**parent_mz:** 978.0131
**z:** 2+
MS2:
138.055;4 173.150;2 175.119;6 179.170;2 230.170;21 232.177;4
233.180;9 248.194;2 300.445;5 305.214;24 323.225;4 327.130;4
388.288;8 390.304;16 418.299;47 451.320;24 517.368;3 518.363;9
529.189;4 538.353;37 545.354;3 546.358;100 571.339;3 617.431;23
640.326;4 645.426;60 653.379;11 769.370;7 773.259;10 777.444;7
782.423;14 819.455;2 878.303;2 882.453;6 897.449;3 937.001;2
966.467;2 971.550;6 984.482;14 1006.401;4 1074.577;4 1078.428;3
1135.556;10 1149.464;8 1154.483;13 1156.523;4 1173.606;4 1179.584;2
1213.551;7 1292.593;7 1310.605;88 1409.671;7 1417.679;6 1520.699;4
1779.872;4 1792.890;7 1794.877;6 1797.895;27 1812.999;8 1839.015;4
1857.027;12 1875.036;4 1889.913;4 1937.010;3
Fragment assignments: y(1) 451.320, y(2) 538.353, y(3) 653.379, y(4) 782.423, y(5) 897.449, y(6) 984.482, y(8) 1156.523, y(9) 1213.551, y(10) 1310.605, y(11) 1409.671, y(12)^2 769.370, b(1) 418.299, b(2) 546.358, b(3) 645.426, b(7) 971.550, b(9) 1173.606, b(11) 1417.679, y(6)-H2O 966.467, y(10)-H2O 1292.593, y(12)-NH3 1520.699, a(1) 390.304, a(2) 518.363, a(3) 617.431, internal PGGD 327.130, internal PGGDSD 529.189, whole tag 305.214
Candidate peptides:
  [TMTpro]-LQVPGGDSDEDSK[TMTpro] - 99%
Mods: a TMTpro tag on the N-terminus and a TMTpro tag on K13 | Intensity explained: 69% | Bond coverage: 11 of 12 | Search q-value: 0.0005 | From protein: Obscurin (OBSCN, Q5VST9) | Organism: Homo sapiens | Neutral mass: 1954.012 Da | Order not fixed by the main ion series: G6-D7

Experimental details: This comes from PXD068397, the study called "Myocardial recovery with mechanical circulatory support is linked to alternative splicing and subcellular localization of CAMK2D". Taxonomy: Homo sapiens. The sample was digested using trypsin. The mass spectrometer used for acquisition was Q Exactive HF-X. Fragments with a clear isotope pattern were recalculated as singly charged ions.